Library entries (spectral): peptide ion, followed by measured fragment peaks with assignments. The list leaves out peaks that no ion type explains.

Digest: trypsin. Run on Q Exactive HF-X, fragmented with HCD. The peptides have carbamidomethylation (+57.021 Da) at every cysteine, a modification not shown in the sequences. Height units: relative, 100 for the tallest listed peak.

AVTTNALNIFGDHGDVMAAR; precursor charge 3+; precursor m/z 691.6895
120.083 56 F immonium
143.120 100 a2
171.115 51 b2
185.095 12 int. TT-H2O
201.126 13 int. VT
203.105 11 int. TT
228.138 18 int. LN
272.164 15 b3
299.176 13 int. NAL
355.202 13 b4-H2O
388.188 13 int. TTNA
547.311 14 y5
588.274 28 y11 2+
644.816 13 y12 2+
701.839 31 y13 2+
719.358 16 y7
758.381 37 y14 2+
793.901 24 y15 2+
850.924 26 y16 2+
856.420 21 y8
901.445 17 y17 2+
951.975 20 y18 2+
1028.470 27 y10
1175.541 35 y11
1402.673 11 y13
Confidence: very strong, 99%

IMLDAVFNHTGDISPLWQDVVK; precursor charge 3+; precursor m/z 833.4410
147.115 10 y1
183.152 17 int. PL-CO
211.147 19 int. PL
217.140 100 a2
229.121 7 int. LD
245.135 56 b2
246.184 8 y2
300.159 8 int. LDA
460.284 7 y4
492.785 14 y8 2+
588.343 8 y5
640.318 7 int. PLWQD
774.425 16 y6
928.482 9 y16 2+
984.563 29 y8
1013.536 11 y18 2+
1071.051 14 y19 2+
1119.087 7 y20-NH3 2+
1127.599 25 y20 2+
1193.120 8 y21 2+
1356.732 7 y12
1457.779 7 y13
Confidence: very strong, 99%

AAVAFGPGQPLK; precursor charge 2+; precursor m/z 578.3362
101.073 12 Q immonium
115.088 16 a2
120.083 22 F immonium
129.104 20 y1-H2O
130.088 15 y1-NH3
143.083 33 b2
143.120 18 int. AV-CO
147.115 33 y1
171.115 20 int. AV
242.153 94 b3
260.200 11 y2
283.143 10 int. PGQ
313.191 29 b4
320.199 10 y6 2+
340.167 10 int. GPGQ
357.254 66 y3
639.391 54 y6
696.413 100 y7
843.484 81 y8
914.521 64 y9
Confidence: very strong, 99%